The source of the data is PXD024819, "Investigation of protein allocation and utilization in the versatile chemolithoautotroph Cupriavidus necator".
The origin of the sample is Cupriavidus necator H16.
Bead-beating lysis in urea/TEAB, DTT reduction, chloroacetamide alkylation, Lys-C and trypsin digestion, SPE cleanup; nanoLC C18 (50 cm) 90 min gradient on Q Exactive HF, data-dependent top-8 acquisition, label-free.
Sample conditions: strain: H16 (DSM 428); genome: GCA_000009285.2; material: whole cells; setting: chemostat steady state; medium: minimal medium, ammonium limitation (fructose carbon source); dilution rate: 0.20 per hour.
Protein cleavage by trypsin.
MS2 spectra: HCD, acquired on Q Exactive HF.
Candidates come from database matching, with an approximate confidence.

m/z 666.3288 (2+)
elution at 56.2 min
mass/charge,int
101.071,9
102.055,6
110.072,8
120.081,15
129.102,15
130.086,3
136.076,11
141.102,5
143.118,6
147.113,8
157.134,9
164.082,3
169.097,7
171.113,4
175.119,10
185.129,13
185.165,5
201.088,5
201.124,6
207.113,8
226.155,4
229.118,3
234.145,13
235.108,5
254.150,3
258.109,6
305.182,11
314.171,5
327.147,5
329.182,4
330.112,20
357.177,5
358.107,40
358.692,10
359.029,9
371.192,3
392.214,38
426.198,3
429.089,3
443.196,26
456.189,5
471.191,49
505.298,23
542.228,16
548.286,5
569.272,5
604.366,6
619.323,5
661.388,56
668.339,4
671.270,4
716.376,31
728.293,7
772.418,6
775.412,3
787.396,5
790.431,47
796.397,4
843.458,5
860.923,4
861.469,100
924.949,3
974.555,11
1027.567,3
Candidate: C(+39.99)DVIAEGVISASK - likely
Labelled peaks: 102.055 (imm. E), 129.102 (y(1)-H2O), 130.086 (y(1)-NH3), 147.113 (y(1)), 157.134 (internal IA-CO), 185.129 (internal IA), 201.088 (internal AE), 201.124 (internal IS), 234.145 (y(2)), 258.109 (internal AEG), 305.182 (y(3)), 314.171 (internal IAE), 330.112 (a(3)), 357.177 (internal AEGV), 358.107 (b(3)), 371.192 (internal IAEG), 392.214 (y(4)), 443.196 (a(4)), 471.191 (b(4)), 505.298 (y(5)), 542.228 (b(5)), 604.366 (y(6)), 661.388 (y(7)), 671.270 (b(6)), 728.293 (b(7)), 772.418 (y(8)-H2O), 790.431 (y(8)), 843.458 (y(9)-H2O), 861.469 (y(9)), 974.555 (y(10))